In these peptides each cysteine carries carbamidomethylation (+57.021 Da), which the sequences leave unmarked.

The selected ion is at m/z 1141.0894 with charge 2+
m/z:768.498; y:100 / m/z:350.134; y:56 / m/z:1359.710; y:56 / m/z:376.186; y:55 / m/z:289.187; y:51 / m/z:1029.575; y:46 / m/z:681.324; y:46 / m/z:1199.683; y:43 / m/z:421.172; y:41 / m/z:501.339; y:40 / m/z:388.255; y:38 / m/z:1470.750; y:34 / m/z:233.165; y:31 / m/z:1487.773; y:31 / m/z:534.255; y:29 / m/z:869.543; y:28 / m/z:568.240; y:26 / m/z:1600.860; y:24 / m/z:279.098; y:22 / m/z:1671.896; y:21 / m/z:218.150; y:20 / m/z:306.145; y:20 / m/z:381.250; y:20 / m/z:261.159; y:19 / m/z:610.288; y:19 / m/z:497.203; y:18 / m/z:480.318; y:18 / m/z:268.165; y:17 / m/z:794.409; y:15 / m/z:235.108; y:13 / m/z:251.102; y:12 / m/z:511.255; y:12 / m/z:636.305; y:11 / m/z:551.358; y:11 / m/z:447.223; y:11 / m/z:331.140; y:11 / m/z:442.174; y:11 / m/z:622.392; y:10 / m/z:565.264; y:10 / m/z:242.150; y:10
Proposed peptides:
#1 FIDYAALQCGICTPGILVAAK (99%)
Modifications: only the fixed ones; Formula: C103H165N25O29S2; Precursor error: -0.2 ppm; Explained intensity: 87%; Bonds covered: 14 of 20; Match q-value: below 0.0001; Residues whose order the peaks leave open: F1-I2, Y4-A5, G10-I11, P14-I16, A20-K21
Assignments:
218.150,y2
233.165,a2
235.108,int. YA
242.150,int. LQ
251.102,int. DY-CO
261.159,b2
268.165,int. PGI
279.098,int. DY
289.187,y3
306.145,int. YAA
350.134,int. DYA
376.186,b3
381.250,int. PGIL
388.255,y4
421.172,int. DYAA
480.318,int. PGILV
501.339,y5
551.358,int. PGILVA
610.288,b5
681.324,b6
768.498,y8
794.409,b7
869.543,y9
1029.575,y10
1199.683,y12
1359.710,y13
1470.750,y14-NH3
1487.773,y14
1600.860,y15
1671.896,y16

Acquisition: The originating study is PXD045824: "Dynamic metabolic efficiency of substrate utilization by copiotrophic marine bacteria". Species listed for the study: Alteromonas macleodii and Ruegeria pomeroyi DSS-3. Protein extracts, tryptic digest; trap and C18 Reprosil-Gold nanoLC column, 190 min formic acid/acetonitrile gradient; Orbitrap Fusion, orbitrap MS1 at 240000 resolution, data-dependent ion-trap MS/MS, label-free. Digestion of the proteins employed trypsin. The spectra were recorded on Orbitrap Fusion.